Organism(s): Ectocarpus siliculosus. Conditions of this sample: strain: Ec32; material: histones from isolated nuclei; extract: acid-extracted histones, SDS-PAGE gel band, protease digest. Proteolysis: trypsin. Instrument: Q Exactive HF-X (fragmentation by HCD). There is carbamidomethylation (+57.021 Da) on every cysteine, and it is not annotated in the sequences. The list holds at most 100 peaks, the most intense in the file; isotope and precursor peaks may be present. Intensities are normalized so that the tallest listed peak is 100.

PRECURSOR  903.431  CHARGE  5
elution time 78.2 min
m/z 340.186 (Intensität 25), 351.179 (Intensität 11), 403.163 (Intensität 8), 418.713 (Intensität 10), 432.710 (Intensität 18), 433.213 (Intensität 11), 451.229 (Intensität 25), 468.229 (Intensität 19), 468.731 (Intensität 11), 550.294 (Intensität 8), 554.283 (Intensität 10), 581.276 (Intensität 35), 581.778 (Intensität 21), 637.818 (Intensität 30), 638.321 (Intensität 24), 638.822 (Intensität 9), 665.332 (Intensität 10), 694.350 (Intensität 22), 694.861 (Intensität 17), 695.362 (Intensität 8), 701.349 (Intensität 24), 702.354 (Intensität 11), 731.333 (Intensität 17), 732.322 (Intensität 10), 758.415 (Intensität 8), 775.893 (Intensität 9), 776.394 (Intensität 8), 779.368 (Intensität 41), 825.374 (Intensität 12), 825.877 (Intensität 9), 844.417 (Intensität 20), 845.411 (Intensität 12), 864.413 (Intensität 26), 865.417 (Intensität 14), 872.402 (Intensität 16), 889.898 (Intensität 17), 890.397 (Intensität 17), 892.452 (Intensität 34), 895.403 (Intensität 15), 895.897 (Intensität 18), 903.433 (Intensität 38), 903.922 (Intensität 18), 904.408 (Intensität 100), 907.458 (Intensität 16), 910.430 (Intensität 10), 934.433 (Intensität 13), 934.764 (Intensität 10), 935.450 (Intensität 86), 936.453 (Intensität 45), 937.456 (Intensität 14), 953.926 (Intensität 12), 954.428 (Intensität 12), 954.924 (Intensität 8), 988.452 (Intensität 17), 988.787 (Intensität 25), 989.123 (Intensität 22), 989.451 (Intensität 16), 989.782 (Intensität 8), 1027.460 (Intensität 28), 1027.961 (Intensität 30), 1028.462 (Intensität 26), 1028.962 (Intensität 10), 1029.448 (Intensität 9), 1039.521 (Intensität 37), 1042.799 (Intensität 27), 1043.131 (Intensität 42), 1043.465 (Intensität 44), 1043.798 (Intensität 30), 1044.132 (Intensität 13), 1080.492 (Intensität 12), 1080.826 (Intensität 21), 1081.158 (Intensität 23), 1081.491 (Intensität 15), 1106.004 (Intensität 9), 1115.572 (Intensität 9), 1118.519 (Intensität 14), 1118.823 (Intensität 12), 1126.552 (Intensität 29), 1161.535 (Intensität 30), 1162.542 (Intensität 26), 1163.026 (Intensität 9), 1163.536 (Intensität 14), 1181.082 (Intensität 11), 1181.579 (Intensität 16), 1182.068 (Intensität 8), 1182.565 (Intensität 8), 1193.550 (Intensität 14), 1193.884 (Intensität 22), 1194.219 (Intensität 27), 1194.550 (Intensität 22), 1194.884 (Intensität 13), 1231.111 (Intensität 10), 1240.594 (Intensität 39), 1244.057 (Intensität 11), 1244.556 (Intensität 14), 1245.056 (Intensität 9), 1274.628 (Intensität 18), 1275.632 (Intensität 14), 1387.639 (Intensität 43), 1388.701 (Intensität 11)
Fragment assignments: y7 = 758.415, y14^2 = 825.374, y15^2 = 889.898, y16^2 = 953.926, y17^2 = 1027.460, y21^2 = 1244.057, y22^3 = 872.402, y23^3 = 910.430, y25^3 = 988.452, y26^3 = 1042.799, y27^3 = 1080.492, y30^3 = 1193.550, b4 = 554.283, b5 = 701.349, b5^2 = 351.179, b6 = 864.413, b6^2 = 432.710, b7 = 935.450, b7^2 = 468.229, b9 = 1161.535, b9^2 = 581.276, b10 = 1274.628, b10^2 = 637.818, b12^2 = 775.893, b19^2 = 1181.082, a7 = 907.458, precursor^5 = 903.433, internal PEL = 340.186, b6^2+i = 433.213, b7^2+i = 468.731, b9^2+i = 581.778, b10^2+i = 638.321, b10^2+2i = 638.822, b5+i = 702.354, b12^2+i = 776.394, y14^2+i = 825.877, b6+i = 865.417, y15^2+i = 890.397, b7+i = 936.453, b7+2i = 937.456, y16^2+i = 954.428, y16^2+2i = 954.924, y25^3+i = 988.787, y25^3+2i = 989.123, y25^3+3i = 989.451, y17^2+i = 1027.961, y17^2+2i = 1028.462, y17^2+3i = 1028.962, y26^3+i = 1043.131, y26^3+2i = 1043.465, y26^3+3i = 1043.798, y27^3+i = 1080.826, y27^3+2i = 1081.158, y27^3+3i = 1081.491, b9+i = 1162.542, b9+2i = 1163.536, b19^2+i = 1181.579, y30^3+i = 1193.884, y30^3+2i = 1194.219, y30^3+3i = 1194.550, y21^2+i = 1244.556, y21^2+2i = 1245.056, b10+i = 1275.632
Suggested sequence: RHPYFYAPELLYYANKYNGVFQECCQAEDKGACLLPK - 0.99
Modifications: only the fixed ones | Elemental formula: C205H298N52O58S3 | Intensity explained: 64% | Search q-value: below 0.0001